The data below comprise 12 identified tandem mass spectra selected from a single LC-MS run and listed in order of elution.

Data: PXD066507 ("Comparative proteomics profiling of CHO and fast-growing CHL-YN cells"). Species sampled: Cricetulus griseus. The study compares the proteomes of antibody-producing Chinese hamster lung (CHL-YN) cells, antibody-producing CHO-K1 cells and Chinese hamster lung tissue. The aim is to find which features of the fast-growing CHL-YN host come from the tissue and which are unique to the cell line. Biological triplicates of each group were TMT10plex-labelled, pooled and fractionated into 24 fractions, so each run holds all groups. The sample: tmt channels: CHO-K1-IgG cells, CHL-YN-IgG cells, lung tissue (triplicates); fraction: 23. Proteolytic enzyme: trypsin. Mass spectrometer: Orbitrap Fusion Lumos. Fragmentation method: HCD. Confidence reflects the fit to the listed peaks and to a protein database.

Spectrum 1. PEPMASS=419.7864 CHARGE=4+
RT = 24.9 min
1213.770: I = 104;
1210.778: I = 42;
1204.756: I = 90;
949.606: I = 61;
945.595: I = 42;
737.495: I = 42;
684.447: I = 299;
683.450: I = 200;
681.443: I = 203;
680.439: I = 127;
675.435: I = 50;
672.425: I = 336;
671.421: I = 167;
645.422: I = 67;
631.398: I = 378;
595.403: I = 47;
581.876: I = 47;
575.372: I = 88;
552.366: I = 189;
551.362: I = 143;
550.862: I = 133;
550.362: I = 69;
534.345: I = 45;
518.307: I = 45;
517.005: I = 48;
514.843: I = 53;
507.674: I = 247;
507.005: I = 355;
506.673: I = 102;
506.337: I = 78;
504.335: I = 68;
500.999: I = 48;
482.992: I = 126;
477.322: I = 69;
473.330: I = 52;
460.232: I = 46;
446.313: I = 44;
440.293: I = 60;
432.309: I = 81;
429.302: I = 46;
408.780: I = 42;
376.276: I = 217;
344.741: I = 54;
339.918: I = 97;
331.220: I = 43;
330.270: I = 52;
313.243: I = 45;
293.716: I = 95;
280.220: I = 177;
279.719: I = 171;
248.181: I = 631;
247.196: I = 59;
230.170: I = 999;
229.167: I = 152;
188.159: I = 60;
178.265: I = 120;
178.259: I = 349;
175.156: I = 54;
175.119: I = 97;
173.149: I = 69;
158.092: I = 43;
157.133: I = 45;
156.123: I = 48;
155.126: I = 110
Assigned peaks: cleaved tag at 230.170, b1 at 331.220, b2 2+ at 344.741, y1 at 376.276, y2 at 477.322, y3 at 534.345, y4 at 631.398
Peptide: (tmt)-TK(tmt)K(tmt)PGTK(tmt), probability 90%
Error: -0.2 ppm
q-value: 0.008
Precursor neutral mass: 1675.116 Da

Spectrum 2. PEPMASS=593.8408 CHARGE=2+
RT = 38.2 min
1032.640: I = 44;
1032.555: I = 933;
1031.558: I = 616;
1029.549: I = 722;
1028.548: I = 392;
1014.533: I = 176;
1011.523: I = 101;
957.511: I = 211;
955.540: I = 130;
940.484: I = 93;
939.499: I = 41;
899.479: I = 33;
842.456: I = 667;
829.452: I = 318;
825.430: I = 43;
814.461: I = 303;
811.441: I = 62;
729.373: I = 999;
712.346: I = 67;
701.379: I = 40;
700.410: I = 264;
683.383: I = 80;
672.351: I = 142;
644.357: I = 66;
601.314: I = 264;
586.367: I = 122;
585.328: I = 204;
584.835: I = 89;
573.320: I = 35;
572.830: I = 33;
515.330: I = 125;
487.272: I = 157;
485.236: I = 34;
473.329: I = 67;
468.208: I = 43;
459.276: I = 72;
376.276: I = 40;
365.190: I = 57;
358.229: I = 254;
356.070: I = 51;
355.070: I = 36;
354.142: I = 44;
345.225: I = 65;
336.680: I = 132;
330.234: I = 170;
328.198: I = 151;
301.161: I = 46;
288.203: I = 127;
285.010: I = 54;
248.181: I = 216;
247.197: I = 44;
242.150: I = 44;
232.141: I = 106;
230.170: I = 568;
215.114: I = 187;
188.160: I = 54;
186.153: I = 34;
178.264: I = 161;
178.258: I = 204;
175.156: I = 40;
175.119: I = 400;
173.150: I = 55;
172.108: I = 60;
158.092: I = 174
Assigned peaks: y1-NH3 at 158.092, y1 at 175.119, y2-NH3 at 215.114, cleaved tag at 230.170, y2 at 232.141, AGL internal at 242.150, y3-NH3 at 328.198, a1 at 330.234, y3 at 345.225, b1 at 358.229, a2 at 459.276, b2 at 487.272, y5 at 515.330, a3 at 573.320, precursor-H2O 2+ at 584.835, precursor-NH3 2+ at 585.328, y6 at 586.367, b3 at 601.314, a4 at 644.357, b4 at 672.351, y7-NH3 at 683.383, y7 at 700.410, a5 at 701.379, b5-NH3 at 712.346, b5 at 729.373, y8-H2O at 811.441, a6 at 814.461, b6-NH3 at 825.430, y8 at 829.452, b6 at 842.456, b7 at 955.540
Peptide: (tmt)-QENAGLLGR, probability 99%
Error: +0.1 ppm
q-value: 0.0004
Precursor neutral mass: 1185.667 Da

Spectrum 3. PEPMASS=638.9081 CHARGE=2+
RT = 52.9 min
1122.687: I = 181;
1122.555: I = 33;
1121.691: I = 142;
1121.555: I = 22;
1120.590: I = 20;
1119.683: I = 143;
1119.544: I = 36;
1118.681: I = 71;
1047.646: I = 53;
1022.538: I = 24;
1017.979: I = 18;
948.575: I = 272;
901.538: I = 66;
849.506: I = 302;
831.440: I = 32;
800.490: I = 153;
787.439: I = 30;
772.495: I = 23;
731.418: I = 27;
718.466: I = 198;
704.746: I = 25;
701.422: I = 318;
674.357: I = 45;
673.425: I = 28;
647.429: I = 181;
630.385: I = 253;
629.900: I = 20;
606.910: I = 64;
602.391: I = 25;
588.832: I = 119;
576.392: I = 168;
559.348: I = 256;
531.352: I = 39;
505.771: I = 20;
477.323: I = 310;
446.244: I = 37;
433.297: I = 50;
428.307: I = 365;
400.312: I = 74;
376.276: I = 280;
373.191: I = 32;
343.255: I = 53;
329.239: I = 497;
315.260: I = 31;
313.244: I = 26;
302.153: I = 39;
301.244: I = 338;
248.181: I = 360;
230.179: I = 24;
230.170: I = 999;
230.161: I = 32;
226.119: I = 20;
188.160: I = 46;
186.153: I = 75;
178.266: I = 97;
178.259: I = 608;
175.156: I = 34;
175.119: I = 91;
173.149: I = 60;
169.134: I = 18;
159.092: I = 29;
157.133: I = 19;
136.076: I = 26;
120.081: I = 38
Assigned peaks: cleaved tag at 230.170, a1 at 301.244, VMA internal at 302.153, b1 at 329.239, VMAA internal at 373.191, y1 at 376.276, a2 at 400.312, b2 at 428.307, y2 at 477.323, a3 at 531.352, b3 at 559.348, y3 at 576.392, a4 at 602.391, precursor-H2O 2+ at 629.900, b4 at 630.385, y4 at 647.429, a5 at 673.425, b5 at 701.422, y5 at 718.466, a6 at 772.495, b6 at 800.490, y6 at 849.506, b7 at 901.538, y7 at 948.575
Peptide: (tmt)-VVMAAVTK(tmt), probability 99%
Error: +2.1 ppm
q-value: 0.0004
Precursor neutral mass: 1275.802 Da

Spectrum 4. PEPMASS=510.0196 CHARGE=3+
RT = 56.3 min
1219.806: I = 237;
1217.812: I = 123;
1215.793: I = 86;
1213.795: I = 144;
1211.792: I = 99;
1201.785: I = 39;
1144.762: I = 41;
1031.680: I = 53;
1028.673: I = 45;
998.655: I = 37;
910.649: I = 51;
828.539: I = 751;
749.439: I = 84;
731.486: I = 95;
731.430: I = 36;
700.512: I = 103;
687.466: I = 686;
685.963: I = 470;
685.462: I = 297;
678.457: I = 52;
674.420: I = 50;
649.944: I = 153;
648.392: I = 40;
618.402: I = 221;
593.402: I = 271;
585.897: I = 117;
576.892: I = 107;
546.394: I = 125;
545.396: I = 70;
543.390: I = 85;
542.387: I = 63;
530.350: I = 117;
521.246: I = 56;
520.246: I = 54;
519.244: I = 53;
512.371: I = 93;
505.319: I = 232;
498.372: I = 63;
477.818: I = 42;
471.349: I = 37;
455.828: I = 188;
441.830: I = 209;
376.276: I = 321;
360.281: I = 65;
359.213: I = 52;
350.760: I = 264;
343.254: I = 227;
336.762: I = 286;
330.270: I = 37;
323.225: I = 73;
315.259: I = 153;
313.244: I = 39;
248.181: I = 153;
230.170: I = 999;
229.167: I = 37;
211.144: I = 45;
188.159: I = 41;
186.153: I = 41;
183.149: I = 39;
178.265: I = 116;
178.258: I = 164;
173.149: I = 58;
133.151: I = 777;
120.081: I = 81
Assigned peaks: cleaved tag at 230.170, a1 at 315.259, b1 at 343.254, b2 2+ at 350.760, y1 at 376.276, b4 2+ at 455.828, y2 at 505.319, b5 2+ at 512.371, b6 2+ at 576.892, y6 2+ at 593.402, y3 at 618.402, b2 at 700.512, y4 at 731.486, y5 at 828.539, b4 at 910.649
Peptide: (tmt)-LK(tmt)PLLEK(tmt), probability 99%
Error: +0.1 ppm
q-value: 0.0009
Precursor neutral mass: 1527.037 Da

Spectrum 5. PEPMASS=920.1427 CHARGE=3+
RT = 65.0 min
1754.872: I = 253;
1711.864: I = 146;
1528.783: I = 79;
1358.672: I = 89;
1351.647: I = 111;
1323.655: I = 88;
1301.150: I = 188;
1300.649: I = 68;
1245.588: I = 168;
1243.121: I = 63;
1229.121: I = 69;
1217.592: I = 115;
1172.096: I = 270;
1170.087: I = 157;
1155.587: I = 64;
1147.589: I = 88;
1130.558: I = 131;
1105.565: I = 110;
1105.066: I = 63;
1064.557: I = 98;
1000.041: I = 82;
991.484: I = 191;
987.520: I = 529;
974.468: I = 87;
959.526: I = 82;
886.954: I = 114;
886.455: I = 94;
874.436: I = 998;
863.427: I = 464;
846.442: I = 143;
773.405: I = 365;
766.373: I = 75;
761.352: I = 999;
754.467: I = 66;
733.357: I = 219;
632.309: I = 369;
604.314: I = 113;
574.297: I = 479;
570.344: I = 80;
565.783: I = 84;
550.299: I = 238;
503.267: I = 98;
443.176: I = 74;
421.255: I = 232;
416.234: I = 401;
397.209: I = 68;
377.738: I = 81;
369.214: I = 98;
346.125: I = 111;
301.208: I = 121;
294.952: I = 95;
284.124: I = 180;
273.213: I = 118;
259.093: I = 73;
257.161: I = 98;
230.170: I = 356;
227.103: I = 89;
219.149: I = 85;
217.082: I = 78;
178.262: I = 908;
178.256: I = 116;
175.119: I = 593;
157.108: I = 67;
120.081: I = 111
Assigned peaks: imm F at 120.081, y1-H2O at 157.108, y1 at 175.119, SE internal at 217.082, PE internal at 227.103, cleaved tag at 230.170, y2-NH3 at 257.161, EE internal at 259.093, a1 at 273.213, PEG internal at 284.124, b1 at 301.208, SEE internal at 346.125, LPEG internal at 397.209, b2 at 416.234, y3 at 421.255, PSEE internal at 443.176, b3 at 503.267, y4 at 550.299, y9-NH3 2+ at 565.783, y9 2+ at 574.297, a4 at 604.314, b4 at 632.309, a5 at 733.357, b5 at 761.352, y6 at 766.373, y13 2+ at 773.405, a6 at 846.442, y7 at 863.427, b6 at 874.436, y15 2+ at 886.455, y15 2+ iso1 at 886.954, a7 at 959.526, b7 at 987.520, y8 at 991.484, b18 2+ at 1105.066, b18 2+ iso1 at 1105.565, y9-NH3 at 1130.558, y9 at 1147.589, y20 2+ at 1172.096, b20 2+ at 1243.121, y10-NH3 at 1245.588, y11-NH3 at 1358.672, y13-NH3 at 1528.783, y15-NH3 at 1754.872
Peptide: (tmt)-ADSEELLPEGLIDRQPSEEFVR, probability 99%
Error: +1.4 ppm
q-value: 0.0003
Precursor neutral mass: 2757.406 Da

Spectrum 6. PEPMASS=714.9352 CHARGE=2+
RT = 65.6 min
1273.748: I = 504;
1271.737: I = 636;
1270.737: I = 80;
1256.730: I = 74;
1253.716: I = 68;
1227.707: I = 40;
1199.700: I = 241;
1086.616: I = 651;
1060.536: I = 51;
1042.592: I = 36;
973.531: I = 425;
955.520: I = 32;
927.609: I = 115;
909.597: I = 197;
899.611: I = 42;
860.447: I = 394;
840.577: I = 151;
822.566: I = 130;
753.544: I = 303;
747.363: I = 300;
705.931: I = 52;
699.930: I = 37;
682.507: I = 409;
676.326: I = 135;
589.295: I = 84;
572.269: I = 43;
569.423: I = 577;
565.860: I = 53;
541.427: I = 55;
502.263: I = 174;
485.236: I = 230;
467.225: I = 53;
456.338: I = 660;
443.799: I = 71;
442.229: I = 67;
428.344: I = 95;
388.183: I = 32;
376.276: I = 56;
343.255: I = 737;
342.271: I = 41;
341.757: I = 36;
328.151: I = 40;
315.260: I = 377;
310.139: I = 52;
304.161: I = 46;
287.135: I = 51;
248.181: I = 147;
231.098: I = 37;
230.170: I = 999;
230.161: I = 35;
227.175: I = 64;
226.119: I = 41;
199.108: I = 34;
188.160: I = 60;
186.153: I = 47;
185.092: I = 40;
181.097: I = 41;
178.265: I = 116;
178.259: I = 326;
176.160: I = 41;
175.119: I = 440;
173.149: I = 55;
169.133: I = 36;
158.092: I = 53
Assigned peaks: y1-NH3 at 158.092, y1 at 175.119, PT-H2O internal at 181.097, SP internal at 185.092, PT internal at 199.108, LL internal at 227.175, cleaved tag at 230.170, TE internal at 231.098, y2-NH3 at 287.135, y2 at 304.161, PTE-H2O internal at 310.139, a1 at 315.260, PTE internal at 328.151, b1 at 343.255, y3-NH3 at 388.183, a2 at 428.344, b2 at 456.338, y4-NH3 at 485.236, y4 at 502.263, a3 at 541.427, b3 at 569.423, y5-NH3 at 572.269, y5 at 589.295, y6 at 676.326, b4 at 682.507, precursor-H2O 2+ at 705.931, y7 at 747.363, b5 at 753.544, b6-H2O at 822.566, b6 at 840.577, y8 at 860.447, a7 at 899.611, b7-H2O at 909.597, b7 at 927.609, y9-H2O at 955.520, y9 at 973.531, y10 at 1086.616
Peptide: (tmt)-LLLLASSPTER, probability 99%
Error: +0.5 ppm
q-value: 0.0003
Precursor neutral mass: 1427.856 Da

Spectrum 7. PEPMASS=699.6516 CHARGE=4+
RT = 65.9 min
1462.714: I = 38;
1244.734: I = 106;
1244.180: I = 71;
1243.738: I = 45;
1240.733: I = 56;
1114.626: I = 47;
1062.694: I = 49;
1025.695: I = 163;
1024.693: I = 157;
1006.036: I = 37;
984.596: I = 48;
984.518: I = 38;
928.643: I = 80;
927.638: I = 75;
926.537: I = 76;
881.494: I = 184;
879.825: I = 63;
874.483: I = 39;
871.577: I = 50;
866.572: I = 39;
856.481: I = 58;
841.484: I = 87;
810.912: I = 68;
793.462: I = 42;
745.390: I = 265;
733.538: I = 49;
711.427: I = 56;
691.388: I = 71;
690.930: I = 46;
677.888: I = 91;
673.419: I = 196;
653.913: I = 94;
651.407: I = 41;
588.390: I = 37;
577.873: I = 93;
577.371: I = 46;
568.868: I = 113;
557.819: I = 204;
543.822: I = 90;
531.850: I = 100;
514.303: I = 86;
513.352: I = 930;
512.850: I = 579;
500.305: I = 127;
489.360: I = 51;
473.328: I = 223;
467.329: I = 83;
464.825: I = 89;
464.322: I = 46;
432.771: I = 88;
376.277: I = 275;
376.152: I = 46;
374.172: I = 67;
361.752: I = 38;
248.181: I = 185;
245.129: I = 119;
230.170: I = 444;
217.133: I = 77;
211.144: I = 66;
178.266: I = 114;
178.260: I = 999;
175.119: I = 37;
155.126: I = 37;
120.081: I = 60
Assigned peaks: cleaved tag at 230.170, y1 at 376.277, b3 2+ at 432.771, y4 2+ at 467.329, b4 2+ at 514.303, y5 2+ at 531.850, b5 2+ at 557.819, y6 2+ at 588.390, y7 2+ at 653.913, y8 2+ at 711.427, y2 at 733.538, b8 2+ at 745.390, b9 2+ at 810.912, y10 2+ at 841.484, y5 at 1062.694, b5 at 1114.626
Peptide: (tmt)-YK(tmt)NYSPYDMLESIK(tmt)K(tmt), probability 99%
Error: +0.8 ppm
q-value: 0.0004
From protein: Annexin (Anxa2, A0A8C2QG32)
Residues: 232-246
Precursor neutral mass: 2794.577 Da

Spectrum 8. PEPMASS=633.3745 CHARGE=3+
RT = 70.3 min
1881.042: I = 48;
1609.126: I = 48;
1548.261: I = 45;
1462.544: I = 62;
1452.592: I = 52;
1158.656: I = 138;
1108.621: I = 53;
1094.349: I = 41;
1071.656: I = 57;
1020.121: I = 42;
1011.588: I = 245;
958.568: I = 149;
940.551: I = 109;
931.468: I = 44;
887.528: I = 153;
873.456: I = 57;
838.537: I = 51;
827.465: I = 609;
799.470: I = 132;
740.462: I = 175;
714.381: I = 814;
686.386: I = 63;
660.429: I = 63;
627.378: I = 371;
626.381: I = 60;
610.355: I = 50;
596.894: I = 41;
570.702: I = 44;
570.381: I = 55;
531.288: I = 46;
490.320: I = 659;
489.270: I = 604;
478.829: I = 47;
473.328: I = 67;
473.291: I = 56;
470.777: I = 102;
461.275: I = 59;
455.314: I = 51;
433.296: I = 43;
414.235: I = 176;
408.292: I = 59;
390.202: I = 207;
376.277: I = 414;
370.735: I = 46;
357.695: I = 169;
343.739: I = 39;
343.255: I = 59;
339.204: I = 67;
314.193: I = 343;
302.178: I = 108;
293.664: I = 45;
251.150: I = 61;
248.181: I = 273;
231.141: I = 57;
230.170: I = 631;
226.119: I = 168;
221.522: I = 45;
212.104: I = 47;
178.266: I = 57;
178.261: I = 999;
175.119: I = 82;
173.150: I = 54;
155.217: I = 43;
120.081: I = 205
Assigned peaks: imm F at 120.081, PQ internal at 226.119, cleaved tag at 230.170, LH internal at 251.150, y3 2+ at 314.193, PQI internal at 339.204, y4 2+ at 370.735, y1 at 376.277, b1 at 390.202, a2 at 461.275, y2-NH3 at 473.291, b2 at 489.270, y2 at 490.320, y3-NH3 at 610.355, y3 at 627.378, a4 at 686.386, b4 at 714.381, y4 at 740.462, a5 at 799.470, b5 at 827.465, y5 at 887.528, b6 at 940.551, y6 at 958.568, b7 at 1011.588, y7 at 1071.656, b8 at 1158.656
Peptide: (tmt)-C(cam)VPQIIAFLHNK(tmt), probability 99%
Error: +0.2 ppm
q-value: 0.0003
From protein: E3 UFM1-protein ligase 1 (Ufl1, A0A8C2LM00)
Residues: 707-718
Precursor neutral mass: 1897.102 Da

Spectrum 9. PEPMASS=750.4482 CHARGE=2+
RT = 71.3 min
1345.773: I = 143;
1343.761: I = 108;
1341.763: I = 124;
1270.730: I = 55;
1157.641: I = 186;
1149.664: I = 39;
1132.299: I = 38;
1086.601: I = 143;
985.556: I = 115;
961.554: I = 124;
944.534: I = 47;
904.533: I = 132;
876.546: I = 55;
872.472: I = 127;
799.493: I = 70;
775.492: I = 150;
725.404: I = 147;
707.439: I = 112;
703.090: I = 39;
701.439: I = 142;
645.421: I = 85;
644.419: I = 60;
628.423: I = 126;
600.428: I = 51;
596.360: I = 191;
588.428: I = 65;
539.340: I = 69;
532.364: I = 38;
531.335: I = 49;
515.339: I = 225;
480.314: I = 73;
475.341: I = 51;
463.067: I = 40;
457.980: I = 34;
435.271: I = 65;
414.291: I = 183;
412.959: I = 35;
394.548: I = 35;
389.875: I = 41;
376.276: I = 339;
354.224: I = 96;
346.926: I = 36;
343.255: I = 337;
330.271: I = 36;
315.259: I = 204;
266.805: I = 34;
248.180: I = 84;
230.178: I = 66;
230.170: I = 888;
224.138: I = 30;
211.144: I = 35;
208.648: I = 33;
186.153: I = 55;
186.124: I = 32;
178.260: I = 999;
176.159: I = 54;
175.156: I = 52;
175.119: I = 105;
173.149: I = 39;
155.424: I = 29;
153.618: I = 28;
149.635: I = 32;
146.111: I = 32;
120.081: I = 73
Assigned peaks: imm F at 120.081, cleaved tag at 230.170, a1 at 315.259, b1 at 343.255, y1 at 376.276, b2 at 414.291, b3 at 515.339, y2 at 539.340, y3 at 596.360, a4 at 600.428, b4 at 628.423, y4 at 725.404, b5 at 775.492, y5 at 872.472, a6 at 876.546, b6 at 904.533, b7 at 961.554, y6 at 985.556, y7 at 1086.601, y8 at 1157.641
Peptide: (tmt)-LATLFEGYK(tmt), probability 99%
Error: +1.2 ppm
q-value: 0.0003
Precursor neutral mass: 1498.882 Da

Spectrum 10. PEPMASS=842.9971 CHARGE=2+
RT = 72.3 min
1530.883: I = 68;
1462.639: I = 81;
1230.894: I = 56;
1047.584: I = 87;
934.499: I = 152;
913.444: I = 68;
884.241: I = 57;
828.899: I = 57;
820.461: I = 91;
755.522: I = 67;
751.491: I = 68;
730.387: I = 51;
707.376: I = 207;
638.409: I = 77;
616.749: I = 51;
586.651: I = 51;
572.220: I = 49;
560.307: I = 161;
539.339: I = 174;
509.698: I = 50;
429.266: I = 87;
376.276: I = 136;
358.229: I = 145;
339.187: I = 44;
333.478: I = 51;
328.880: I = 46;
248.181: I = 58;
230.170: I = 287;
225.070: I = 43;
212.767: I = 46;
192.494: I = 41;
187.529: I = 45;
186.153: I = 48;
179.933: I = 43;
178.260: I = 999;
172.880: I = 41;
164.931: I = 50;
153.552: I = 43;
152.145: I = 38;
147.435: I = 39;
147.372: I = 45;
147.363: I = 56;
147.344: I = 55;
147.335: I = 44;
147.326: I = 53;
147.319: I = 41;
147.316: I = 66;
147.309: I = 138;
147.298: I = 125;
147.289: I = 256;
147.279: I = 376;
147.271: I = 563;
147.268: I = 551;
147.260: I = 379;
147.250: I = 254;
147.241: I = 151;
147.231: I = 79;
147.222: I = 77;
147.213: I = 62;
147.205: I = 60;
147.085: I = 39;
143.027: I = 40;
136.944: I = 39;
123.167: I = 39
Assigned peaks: cleaved tag at 230.170, b1 at 358.229, y1 at 376.276, b2 at 429.266, y2 at 539.339, b3 at 560.307, y3 at 638.409, b4 at 707.376, y4 at 751.491, b5 at 820.461, b6 at 934.499, b7 at 1047.584
Peptide: (tmt)-QAMFLNLVYK(tmt), probability 99%
Error: +0.5 ppm
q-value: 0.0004
From protein: CCAAT/enhancer-binding protein zeta (Cebpz, G3HX93)
Residues: 562-571
Precursor neutral mass: 1683.980 Da

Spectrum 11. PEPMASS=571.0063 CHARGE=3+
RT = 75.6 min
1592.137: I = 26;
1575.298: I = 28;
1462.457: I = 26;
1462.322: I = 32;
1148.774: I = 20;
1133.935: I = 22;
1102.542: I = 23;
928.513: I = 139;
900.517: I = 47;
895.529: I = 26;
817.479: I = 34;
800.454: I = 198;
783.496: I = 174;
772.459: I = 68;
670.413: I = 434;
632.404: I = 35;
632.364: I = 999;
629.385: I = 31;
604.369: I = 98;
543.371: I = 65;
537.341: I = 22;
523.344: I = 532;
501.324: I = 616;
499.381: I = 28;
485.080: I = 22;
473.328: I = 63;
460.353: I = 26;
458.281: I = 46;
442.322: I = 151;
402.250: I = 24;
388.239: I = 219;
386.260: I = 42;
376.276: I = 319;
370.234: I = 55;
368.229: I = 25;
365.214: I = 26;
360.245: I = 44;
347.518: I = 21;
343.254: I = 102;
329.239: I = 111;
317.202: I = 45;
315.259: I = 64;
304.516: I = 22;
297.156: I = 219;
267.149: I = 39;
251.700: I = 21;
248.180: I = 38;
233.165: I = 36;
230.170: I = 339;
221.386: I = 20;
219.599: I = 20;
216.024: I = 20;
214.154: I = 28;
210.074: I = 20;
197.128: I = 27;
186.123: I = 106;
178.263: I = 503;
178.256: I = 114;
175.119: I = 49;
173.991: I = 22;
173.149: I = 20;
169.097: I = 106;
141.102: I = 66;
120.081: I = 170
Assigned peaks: imm F at 120.081, PA-CO internal at 141.102, PA internal at 169.097, cleaved tag at 230.170, PAQ internal at 297.156, b1 at 317.202, a2 at 360.245, y1 at 376.276, b2 at 388.239, a3 at 473.328, b3 at 501.324, y2 at 523.344, a4 at 604.369, b4 at 632.364, y3 at 670.413, a6 at 772.459, y4 at 783.496, b6 at 800.454, a7 at 900.517, b7 at 928.513
Peptide: (tmt)-SALMPAQLFFK(tmt), probability 99%
Error: +1.5 ppm
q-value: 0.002
Precursor neutral mass: 1709.997 Da

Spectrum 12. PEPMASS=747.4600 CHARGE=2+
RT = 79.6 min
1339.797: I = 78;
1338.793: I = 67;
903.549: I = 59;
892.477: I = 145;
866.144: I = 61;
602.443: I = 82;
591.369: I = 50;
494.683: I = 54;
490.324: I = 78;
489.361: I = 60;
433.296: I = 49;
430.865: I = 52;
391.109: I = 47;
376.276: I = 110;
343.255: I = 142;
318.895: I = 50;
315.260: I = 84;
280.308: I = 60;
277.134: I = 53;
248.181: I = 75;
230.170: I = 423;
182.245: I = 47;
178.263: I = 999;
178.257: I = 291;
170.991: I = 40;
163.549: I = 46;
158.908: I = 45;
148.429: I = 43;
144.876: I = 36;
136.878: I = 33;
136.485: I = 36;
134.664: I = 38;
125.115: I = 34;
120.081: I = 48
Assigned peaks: imm F at 120.081, cleaved tag at 230.170, a1 at 315.260, b1 at 343.255, y1 at 376.276, y2 at 489.361, b2 at 490.324, b3 at 591.369, y3 at 602.443, b5 at 892.477, y5 at 903.549
Peptide: (tmt)-LFTWDILK(tmt), probability 99%
Error: -0.3 ppm
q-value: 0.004
From protein: Solute carrier family 35, member F2 (Slc35f2, A0A8C2LMT8)
Residues: 34-41
Precursor neutral mass: 1492.905 Da